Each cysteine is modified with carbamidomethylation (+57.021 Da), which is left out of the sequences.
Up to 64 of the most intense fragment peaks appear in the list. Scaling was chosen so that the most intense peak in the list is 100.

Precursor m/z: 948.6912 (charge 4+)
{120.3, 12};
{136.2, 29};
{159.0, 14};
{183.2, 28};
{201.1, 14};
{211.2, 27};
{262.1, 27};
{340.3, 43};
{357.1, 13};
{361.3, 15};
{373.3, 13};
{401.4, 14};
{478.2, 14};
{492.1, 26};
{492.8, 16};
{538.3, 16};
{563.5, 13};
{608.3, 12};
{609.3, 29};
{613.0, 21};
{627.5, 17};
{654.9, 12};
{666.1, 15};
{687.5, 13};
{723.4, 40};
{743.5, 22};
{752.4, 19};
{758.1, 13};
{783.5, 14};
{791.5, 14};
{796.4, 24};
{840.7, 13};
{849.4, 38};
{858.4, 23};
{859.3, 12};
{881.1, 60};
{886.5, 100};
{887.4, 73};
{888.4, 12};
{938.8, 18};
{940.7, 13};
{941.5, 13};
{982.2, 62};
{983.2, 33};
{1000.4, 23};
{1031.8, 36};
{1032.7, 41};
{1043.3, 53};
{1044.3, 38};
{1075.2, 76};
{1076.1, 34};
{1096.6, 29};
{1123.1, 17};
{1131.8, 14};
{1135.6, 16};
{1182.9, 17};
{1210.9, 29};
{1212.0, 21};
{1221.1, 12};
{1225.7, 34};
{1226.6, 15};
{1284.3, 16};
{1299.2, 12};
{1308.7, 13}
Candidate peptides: {"DGVHEAGGYPLEFGTISVSDGISMGHEGM[+15.9949]HFSLVSR": "about even, 50%", "DGVHEAGGYPLEFGTISVSDGISM[+15.9949]GHEGMHFSLVSR": "about even, 45%"}
The peaks do not settle the modification site.
Organism: Mycolicibacterium smegmatis | Neutral mass: 3790.736 Da
Labelled peaks for the first candidate: 262.1 = y2; 361.3 = y3; 752.4 = y13^2+; 881.1 = y16^2+; 982.2 = y18^2+; 1031.8 = y19^2+; 1075.2 = y20^2+; 1131.8 = y21^2+; 1284.3 = y24^2+; 538.3 = b5; 609.3 = b6; 723.4 = b8; 886.5 = b9; 1096.6 = b11; 1225.7 = b12; 858.4 = a9; 1210.9 = y23^2+ or b24^2+; 120.3 = imm(F); 136.2 = imm(Y); 887.4 = b9 M+1; 1226.6 = b12 M+1

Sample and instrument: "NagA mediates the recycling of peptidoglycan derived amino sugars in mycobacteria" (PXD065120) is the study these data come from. The sample is from Mycolicibacterium smegmatis. Sample conditions: material: whole cells; medium: Middlebrook 7H9; time: mid-exponential phase (OD600 0.8); genotype: wild type. Enzymatic digestion was performed using trypsin. Acquisition was done on Orbitrap Fusion. Fragment tolerance: 0.5 m/z.